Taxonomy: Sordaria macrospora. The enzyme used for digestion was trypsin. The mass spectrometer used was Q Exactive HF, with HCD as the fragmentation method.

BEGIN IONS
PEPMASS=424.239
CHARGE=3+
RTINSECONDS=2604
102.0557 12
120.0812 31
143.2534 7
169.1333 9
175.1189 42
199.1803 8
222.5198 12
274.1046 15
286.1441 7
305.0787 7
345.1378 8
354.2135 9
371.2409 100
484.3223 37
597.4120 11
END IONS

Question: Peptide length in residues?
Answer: 12 amino acid residues.

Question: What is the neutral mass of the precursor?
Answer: Applying (m/z − 1.00728) × 3 yields 1269.695 Da.

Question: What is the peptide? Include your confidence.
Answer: ASDAVTEIIPVR 0.99

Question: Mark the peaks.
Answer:
y1+ 175.1189
y3+ 371.2409
y4+ 484.3223
y5+ 597.4120
b3+ 274.1046
b4+ 345.1378
y3-NH3+ 354.2135
E immonium 102.0557

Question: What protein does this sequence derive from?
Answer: Sulfite reductase [NADPH] subunit beta (SMACR_07163, A0A8S8ZTY8), residues 57 to 68.

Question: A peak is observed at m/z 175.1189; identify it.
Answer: m/z 175.1189 is identified as y1+, representing the last residue (R), charge 1+.

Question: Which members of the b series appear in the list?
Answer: b3 and b4.

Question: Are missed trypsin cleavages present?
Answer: It has none.